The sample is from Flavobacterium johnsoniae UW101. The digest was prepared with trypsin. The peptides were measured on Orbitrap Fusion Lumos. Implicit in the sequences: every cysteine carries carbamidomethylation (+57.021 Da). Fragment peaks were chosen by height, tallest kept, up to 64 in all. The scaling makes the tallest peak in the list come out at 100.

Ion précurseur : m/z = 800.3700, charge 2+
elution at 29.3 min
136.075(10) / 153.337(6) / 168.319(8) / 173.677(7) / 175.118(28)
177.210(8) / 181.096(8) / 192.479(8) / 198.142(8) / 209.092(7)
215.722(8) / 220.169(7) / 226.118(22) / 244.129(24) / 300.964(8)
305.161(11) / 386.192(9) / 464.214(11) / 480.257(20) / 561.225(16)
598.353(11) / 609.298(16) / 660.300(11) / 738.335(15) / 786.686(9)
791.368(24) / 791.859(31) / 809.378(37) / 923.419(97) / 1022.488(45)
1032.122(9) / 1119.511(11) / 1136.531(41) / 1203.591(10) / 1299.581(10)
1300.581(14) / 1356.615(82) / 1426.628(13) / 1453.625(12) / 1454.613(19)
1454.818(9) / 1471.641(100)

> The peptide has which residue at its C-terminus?
Arginine, symbol R.

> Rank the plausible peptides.
KN(deam)GYNVNAEESAFR [very high]

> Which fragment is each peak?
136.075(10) [imm(Y)] / 153.337(6) [?] / 168.319(8) [?] / 173.677(7) [?] / 175.118(28) [y1]
177.210(8) [?] / 181.096(8) [?] / 192.479(8) [?] / 198.142(8) [?] / 209.092(7) [?]
215.722(8) [?] / 220.169(7) [?] / 226.118(22) [b2-H2O] / 244.129(24) [b2] / 300.964(8) [?]
305.161(11) [y2-NH3] / 386.192(9) [?] / 464.214(11) [b4] / 480.257(20) [y4] / 561.225(16) [b5-NH3]
598.353(11) [?] / 609.298(16) [y5] / 660.300(11) [b6-NH3] / 738.335(15) [y6] / 786.686(9) [?]
791.368(24) [b7] / 791.859(31) [precursor-NH3++] / 809.378(37) [y7] / 923.419(97) [y8] / 1022.488(45) [y9]
1032.122(9) [?] / 1119.511(11) [y10-NH3] / 1136.531(41) [y10] / 1203.591(10) [?] / 1299.581(10) [?]
1300.581(14) [?] / 1356.615(82) [y12] / 1426.628(13) [?] / 1453.625(12) [y13-H2O] / 1454.613(19) [y13-NH3]
1454.818(9) [?] / 1471.641(100) [y13]

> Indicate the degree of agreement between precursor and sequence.
The error is -4.4 ppm, given a calculated m/z of 800.3735.